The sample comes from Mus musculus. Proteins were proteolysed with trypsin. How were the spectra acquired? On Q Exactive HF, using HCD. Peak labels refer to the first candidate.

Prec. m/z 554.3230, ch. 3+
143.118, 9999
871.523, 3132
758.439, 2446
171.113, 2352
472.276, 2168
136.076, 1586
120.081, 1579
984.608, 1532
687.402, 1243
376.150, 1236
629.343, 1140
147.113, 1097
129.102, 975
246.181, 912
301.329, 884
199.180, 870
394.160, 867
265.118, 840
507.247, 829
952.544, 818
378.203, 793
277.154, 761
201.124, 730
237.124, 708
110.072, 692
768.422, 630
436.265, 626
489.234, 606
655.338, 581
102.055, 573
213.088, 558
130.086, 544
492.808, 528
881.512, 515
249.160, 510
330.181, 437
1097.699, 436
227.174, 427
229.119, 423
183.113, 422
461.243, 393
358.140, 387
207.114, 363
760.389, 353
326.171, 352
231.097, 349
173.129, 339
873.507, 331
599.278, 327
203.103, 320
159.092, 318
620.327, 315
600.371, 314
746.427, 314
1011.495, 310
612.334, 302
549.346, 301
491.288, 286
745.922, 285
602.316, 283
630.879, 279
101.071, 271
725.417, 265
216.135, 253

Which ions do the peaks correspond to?
y1 147.113; y2 246.181; y4 472.276; y5 600.371; y6 687.402; y7 758.439; y8 871.523; y8^2+ 436.265; y9 984.608; y9^2+ 492.808; y10 1097.699; y10^2+ 549.346; y11^2+ 630.879; y13^2+ 745.922; b2 171.113; y1-H2O 129.102; y1-NH3 130.086; a2 143.118; internal LI-CO 199.180; internal ET-CO 203.103; internal ET-H2O 213.088; internal SK 216.135; internal LI 227.174; internal ET 231.097; internal TY-CO 237.124; internal YL-CO 249.160; internal TY 265.118; internal YL 277.154; internal PEV 326.171; internal ETY-H2O 376.150; internal TYL 378.203; internal ETY 394.160; internal TYLI 491.288; internal IETY 507.247; Imm-E 102.055; Imm-Y 136.076; y13^2+ isotope 746.427

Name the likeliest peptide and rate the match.
GIETYLIIASKPEVK
ID confidence: 99%
Other possibilities: none
Probably mixed in: LDAGNQLALIEELHK, 3+, precursor 555.30. Ions: b2 229.119; b6 599.278; y5 655.338; y6 768.422; y7 881.512; y8 952.544